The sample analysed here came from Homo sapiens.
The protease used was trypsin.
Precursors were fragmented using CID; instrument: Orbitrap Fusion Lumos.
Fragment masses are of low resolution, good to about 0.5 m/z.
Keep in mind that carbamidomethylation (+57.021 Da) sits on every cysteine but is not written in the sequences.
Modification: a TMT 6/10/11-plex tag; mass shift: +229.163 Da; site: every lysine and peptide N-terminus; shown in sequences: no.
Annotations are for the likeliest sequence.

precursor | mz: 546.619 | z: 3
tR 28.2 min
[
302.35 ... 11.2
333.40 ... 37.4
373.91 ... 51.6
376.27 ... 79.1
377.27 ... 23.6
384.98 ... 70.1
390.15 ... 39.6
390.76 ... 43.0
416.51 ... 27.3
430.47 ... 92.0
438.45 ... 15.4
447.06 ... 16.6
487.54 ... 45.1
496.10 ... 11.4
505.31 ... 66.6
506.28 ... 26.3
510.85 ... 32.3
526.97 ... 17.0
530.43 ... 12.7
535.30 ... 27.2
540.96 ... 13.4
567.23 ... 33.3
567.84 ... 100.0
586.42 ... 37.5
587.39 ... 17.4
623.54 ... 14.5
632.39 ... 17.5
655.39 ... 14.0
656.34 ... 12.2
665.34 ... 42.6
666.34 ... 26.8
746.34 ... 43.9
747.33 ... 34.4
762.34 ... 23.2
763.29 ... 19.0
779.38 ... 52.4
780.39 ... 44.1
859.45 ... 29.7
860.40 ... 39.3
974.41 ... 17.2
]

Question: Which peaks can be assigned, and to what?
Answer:
y3++: 333.40
b4++: 373.91
y1+: 376.27
y1+ iso1: 377.27
y4++: 390.15
b5++: 430.47
y5++: 447.06
b6++: 487.54
y2+: 505.31
y2+ iso1: 506.28
y6++: 526.97
precursor-H2O+++: 540.96
b7++: 567.23
b3+: 586.42
b3+ iso1: 587.39
y3+: 665.34
b4+: 746.34
y4-NH3+: 762.34
y4+: 779.38
b5+: 859.45

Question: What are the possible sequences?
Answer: EVQCINCEK
Confidence: 99%

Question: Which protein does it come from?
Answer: RING finger and CHY zinc finger domain-containing protein 1 (RCHY1, Q96PM5), residues 59 to 67.

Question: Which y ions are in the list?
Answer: y1, y2, y3, y4, y5 and y6.

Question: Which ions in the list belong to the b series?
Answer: b3, b4, b5, b6 and b7.

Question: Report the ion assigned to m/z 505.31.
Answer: The ion observed at m/z 505.31 is y2+. It represents the last 2 residues (EK), charge 1+.